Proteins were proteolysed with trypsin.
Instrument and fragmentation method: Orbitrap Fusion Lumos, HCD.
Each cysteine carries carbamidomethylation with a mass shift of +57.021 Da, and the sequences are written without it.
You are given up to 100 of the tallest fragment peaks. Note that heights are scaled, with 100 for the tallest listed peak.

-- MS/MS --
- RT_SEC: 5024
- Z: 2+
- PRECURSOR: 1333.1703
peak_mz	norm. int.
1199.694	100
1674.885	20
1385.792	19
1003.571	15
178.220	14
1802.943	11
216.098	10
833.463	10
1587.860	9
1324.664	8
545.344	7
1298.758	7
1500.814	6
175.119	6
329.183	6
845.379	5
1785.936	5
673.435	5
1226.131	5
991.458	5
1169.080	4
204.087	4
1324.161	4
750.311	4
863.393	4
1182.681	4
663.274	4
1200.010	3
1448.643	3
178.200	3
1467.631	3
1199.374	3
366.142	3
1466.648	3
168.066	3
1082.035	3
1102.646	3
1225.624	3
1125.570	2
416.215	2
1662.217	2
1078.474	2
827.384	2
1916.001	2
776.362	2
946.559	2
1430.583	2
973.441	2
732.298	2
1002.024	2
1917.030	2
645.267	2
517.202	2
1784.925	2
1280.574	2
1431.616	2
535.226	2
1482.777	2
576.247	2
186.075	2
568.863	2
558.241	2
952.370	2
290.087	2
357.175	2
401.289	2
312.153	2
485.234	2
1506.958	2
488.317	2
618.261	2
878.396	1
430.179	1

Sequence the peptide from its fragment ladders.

Precursor at m/z 1333.1703 and 2+, hence neutral mass 2664.326 Da.

Reading the y ions from the C-terminus, with water plus a proton (19.018) as the start:
y1 175.119: +156.101 = R
y3 401.289: +226.170 = a mass that would fit L/I + L/I
y4 488.317: +87.028 = S
y5 545.344: +57.027 = G
y6 673.435: +128.091 = K
y7 833.463: +160.028 = C(+57.02)
y8 946.559: +113.096 = L/I
y9 1003.571: +57.012 = G
y10 1102.646: +99.075 = V
y11 1199.694: +97.048 = P
y12 1298.758: +99.064 = V
y13 1385.792: +87.034 = S
y14 1500.814: +115.022 = D
y15 1587.860: +87.046 = S
y16 1674.885: +87.025 = S
y17 1802.943: +128.058 = Q
Gap from the last y ion to MH+: 862.39 = an open gap

b series (read from the N-terminus; start 1.007, a proton):
b2 216.098: +215.091 = a gap that may be N + T, or Q + S (this step gives no order)
b3 329.183: +113.085 = L/I
b4 416.215: +87.032 = S
b6 663.274: +247.059 = a gap that may be C(+57.02) + S (this step gives no order)
b7 750.311: +87.037 = S
b8 863.393: +113.082 = L/I
b9 991.458: +128.065 = Q
b10 1078.474: +87.016 = S
b? 1466.648: +388.174 = an open gap

Partial sequence: <215.091>LS<247.059>SLQSSDSVPVGLCKGS<226.170>R. Read L as L or I.

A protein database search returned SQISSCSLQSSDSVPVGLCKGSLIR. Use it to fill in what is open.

The gap of 215.091 is SQ, calculated 215.091.
The gap of 247.059 is SC(+57.02), calculated 247.063.
The gap of 226.170 is LI, calculated 226.168.
The peptide's calculated mass is 2664.321 Da.

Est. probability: 99%
Fragment ions:
175.119 → y1
216.098 → b2
312.153 → b3-NH3
329.183 → b3
401.289 → y3
416.215 → b4
485.234 → b5-H2O
488.317 → y4
545.344 → y5
645.267 → b6-H2O
663.274 → b6
673.435 → y6
732.298 → b7-H2O
750.311 → b7
833.463 → y7
845.379 → b8-H2O
863.393 → b8
946.559 → y8
973.441 → b9-H2O
991.458 → b9
1002.024 → y19++
1003.571 → y9
1078.474 → b10
1082.035 → y20++
1102.646 → y10
1125.570 → y21++
1169.080 → y22++
1182.681 → y11-NH3
1199.694 → y11
1225.624 → y23++
1226.131 → y23++ isotope
1298.758 → y12
1324.161 → p-H2O++
1324.664 → p-NH3++
1385.792 → y13
1448.643 → b14-H2O
1466.648 → b14
1500.814 → y14
1587.860 → y15
1674.885 → y16
1784.925 → y17-H2O
1785.936 → y17-NH3
1802.943 → y17
1916.001 → y18